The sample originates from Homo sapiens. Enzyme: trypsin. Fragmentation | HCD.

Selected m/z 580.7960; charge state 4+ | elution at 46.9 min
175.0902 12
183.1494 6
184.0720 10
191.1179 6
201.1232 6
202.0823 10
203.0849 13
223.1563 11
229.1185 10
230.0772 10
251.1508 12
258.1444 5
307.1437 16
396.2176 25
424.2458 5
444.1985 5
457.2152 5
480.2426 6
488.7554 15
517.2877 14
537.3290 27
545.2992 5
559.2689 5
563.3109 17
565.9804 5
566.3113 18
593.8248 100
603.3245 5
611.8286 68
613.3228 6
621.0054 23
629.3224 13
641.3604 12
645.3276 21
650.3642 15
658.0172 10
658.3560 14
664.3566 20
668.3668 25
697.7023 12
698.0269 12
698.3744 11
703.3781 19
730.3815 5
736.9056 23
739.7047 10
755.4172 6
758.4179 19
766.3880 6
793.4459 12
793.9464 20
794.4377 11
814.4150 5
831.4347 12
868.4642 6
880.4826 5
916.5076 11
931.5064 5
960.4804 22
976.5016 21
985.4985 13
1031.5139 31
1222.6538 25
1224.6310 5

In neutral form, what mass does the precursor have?
In daltons, 2319.155, from (m/z − 1.00728) × 4.

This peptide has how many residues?
19 residues in total.

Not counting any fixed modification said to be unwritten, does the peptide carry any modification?
Yes, list carbamidomethylation on C18.

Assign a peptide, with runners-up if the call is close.
- NDTEFQLHIPVQRQVAHC[Carbamidomethyl]K | 99%

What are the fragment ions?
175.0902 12 unassigned
183.1494 6 unassigned
184.0720 10 unassigned
191.1179 6 unassigned
201.1232 6 unassigned
202.0823 10 a2
203.0849 13 unassigned
223.1563 11 unassigned
229.1185 10 unassigned
230.0772 10 b2
251.1508 12 unassigned
258.1444 5 unassigned
307.1437 16 y2
396.2176 25 unassigned
424.2458 5 unassigned
444.1985 5 y3
457.2152 5 unassigned
480.2426 6 unassigned
488.7554 15 unassigned
517.2877 14 unassigned
537.3290 27 unassigned
545.2992 5 unassigned
559.2689 5 unassigned
563.3109 17 y9 2+
565.9804 5 unassigned
566.3113 18 unassigned
593.8248 100 unassigned
603.3245 5 y10-NH3 2+
611.8286 68 y10 2+
613.3228 6 unassigned
621.0054 23 y15 3+
629.3224 13 unassigned
641.3604 12 unassigned
645.3276 21 unassigned
650.3642 15 unassigned
658.0172 10 unassigned
658.3560 14 unassigned
664.3566 20 unassigned
668.3668 25 y11 2+
697.7023 12 y17 3+
698.0269 12 unassigned
698.3744 11 unassigned
703.3781 19 unassigned
730.3815 5 unassigned
736.9056 23 y12 2+
739.7047 10 unassigned
755.4172 6 unassigned
758.4179 19 unassigned
766.3880 6 unassigned
793.4459 12 y13 2+
793.9464 20 y13 2+ M+1
794.4377 11 unassigned
814.4150 5 unassigned
831.4347 12 unassigned
868.4642 6 unassigned
880.4826 5 unassigned
916.5076 11 unassigned
931.5064 5 unassigned
960.4804 22 unassigned
976.5016 21 unassigned
985.4985 13 unassigned
1031.5139 31 unassigned
1222.6538 25 y10
1224.6310 5 unassigned

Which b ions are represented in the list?
b2.

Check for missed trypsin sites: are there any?
1 found, after R13.